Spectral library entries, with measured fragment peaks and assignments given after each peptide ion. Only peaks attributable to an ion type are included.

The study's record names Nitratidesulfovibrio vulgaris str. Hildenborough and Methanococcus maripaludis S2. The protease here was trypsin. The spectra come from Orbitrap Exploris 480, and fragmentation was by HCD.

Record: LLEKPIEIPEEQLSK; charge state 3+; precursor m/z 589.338
-----
102.06 | 44 [E immonium]
129.10 | 284 [y1-H2O]
130.09 | 30 [y1-NH3]
147.11 | 56 [y1]
183.15 | 45 [int PI-CO]
199.11 | 66 [int PE-CO]
199.18 | 193 [a2]
201.13 | 30 [int LS]
211.15 | 34 [int PI]
227.10 | 69 [int PE]
227.18 | 100 [b2]
234.15 | 53 [y2]
240.13 | 92 [int EK-H2O]
258.15 | 55 [int EK]
340.19 | 122 [int PIE]
347.23 | 36 [y3]
356.15 | 52 [int PEE]
356.22 | 45 [b3]
406.71 | 53 [y7-H2O^2]
412.25 | 47 [b7^2]
415.72 | 878 [y7^2]
453.27 | 102 [int PIEI]
468.28 | 81 [int LEKP]
475.29 | 64 [y4]
484.21 | 118 [int PEEQ]
484.32 | 45 [b4]
581.37 | 56 [b5]
604.33 | 155 [y5]
694.45 | 49 [b6]
715.37 | 38 [y6-H2O]
733.37 | 214 [y6]
805.48 | 33 [b7-H2O]
812.42 | 36 [y7-H2O]
823.50 | 629 [b7]
830.43 | 999 [y7]
936.58 | 157 [b8]
943.51 | 51 [y8]
1282.69 | 63 [y11]
-----
Conf.: very strong, 99%

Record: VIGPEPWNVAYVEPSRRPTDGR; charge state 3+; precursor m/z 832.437
-----
127.09 | 54 [int GP-CO]
155.08 | 78 [int GP]
175.12 | 30 [y1]
185.17 | 369 [a2]
213.16 | 104 [b2]
227.10 | 55 [int PE]
232.14 | 236 [y2]
270.18 | 44 [b3]
284.12 | 102 [int GPE]
397.21 | 22 [int IGPE]
468.28 | 23 [a5]
496.28 | 36 [b5]
521.28 | 65 [y9^2]
742.71 | 216 [y19^3]
752.39 | 74 [y13^2]
761.72 | 999 [y20^3]
793.41 | 44 [y14-NH3^2]
799.42 | 186 [y21^3]
801.92 | 50 [y14^2]
826.44 | 63 [p-H2O^3]
849.94 | 32 [y15-H2O^2]
850.44 | 36 [y15-NH3^2]
858.95 | 74 [y15^2]
951.99 | 40 [y16^2]
991.51 | 234 [y17-H2O^2]
1000.51 | 510 [y17^2]
1056.03 | 57 [y18-H2O^2]
1105.05 | 63 [y19-NH3^2]
1113.56 | 110 [y19^2]
1132.59 | 146 [b20^2]
1133.07 | 387 [y20-H2O^2]
1142.07 | 595 [y20^2]
1198.62 | 25 [y21^2]
-----
Conf.: very strong, 99%

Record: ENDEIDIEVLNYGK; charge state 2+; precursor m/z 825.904
-----
102.06 | 314 [a1]
129.10 | 820 [y1-H2O]
136.08 | 370 [Y immonium]
147.11 | 204 [y1]
204.14 | 248 [y2]
226.08 | 364 [b2-H2O]
228.14 | 204 [int LN]
244.09 | 135 [b2]
245.08 | 410 [int DE]
335.13 | 199 [int NYG]
341.11 | 634 [b3-H2O]
358.16 | 277 [int DEI]
359.12 | 313 [b3]
367.20 | 316 [y3]
457.23 | 212 [int DIEV]
470.15 | 418 [b4-H2O]
481.24 | 507 [y4]
488.16 | 286 [b4]
594.33 | 457 [y5]
693.40 | 357 [y6]
822.44 | 661 [y7]
935.53 | 342 [y8]
1050.55 | 999 [y9]
1163.63 | 352 [y10]
1292.68 | 144 [y11]
1293.68 | 161 [y11 M+1]
-----
Conf.: very strong, 99%

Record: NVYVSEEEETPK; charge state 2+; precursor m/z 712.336
-----
129.10 | 105 [y1-H2O]
130.09 | 23 [y1-NH3]
136.08 | 258 [Y immonium]
147.11 | 52 [y1]
186.12 | 999 [a2]
214.12 | 501 [b2]
226.16 | 23 [y2-H2O]
235.14 | 152 [int VY-CO]
244.17 | 151 [y2]
259.09 | 19 [int EE]
263.14 | 67 [int VY]
345.21 | 100 [y3]
346.13 | 17 [int SEE]
359.17 | 19 [b3-H2O]
360.16 | 25 [b3-NH3]
377.18 | 377 [b3]
474.26 | 46 [y4]
476.25 | 41 [b4]
603.30 | 51 [y5]
732.34 | 84 [y6]
861.38 | 73 [y7]
930.40 | 61 [y8-H2O]
948.42 | 659 [y8]
1047.49 | 396 [y9]
1193.53 | 45 [y10-NH3]
1210.55 | 560 [y10]
-----
Conf.: very strong, 99%

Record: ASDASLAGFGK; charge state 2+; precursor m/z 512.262
-----
120.08 | 65 [F immonium]
129.10 | 122 [y1-H2O]
130.09 | 32 [y1-NH3]
131.08 | 479 [a2]
141.07 | 145 [b2-H2O]
147.11 | 88 [y1]
159.08 | 475 [b2]
173.13 | 32 [int SL-CO]
175.07 | 41 [int SD-CO]
186.12 | 50 [y2-H2O]
187.07 | 69 [int DA]
187.11 | 33 [y2-NH3]
201.13 | 29 [int SL]
203.07 | 133 [int SD]
204.14 | 280 [y2]
254.15 | 31 [int ASL-H2O]
256.09 | 459 [b3-H2O]
272.16 | 42 [int ASL]
274.10 | 496 [b3]
317.15 | 87 [a4]
327.13 | 33 [b4-H2O]
345.14 | 69 [b4]
351.20 | 180 [y3]
361.14 | 29 [int SDAS]
408.23 | 511 [y4]
414.16 | 38 [b5-H2O]
424.22 | 32 [y9-H2O^2]
479.26 | 715 [y5]
527.25 | 49 [b6-H2O]
592.35 | 424 [y6]
661.37 | 58 [y7-H2O]
679.38 | 999 [y7]
732.41 | 45 [y8-H2O]
750.42 | 611 [y8]
847.44 | 64 [y9-H2O]
865.45 | 831 [y9]
934.47 | 80 [y10-H2O]
952.48 | 229 [y10]
-----
Conf.: very strong, 99%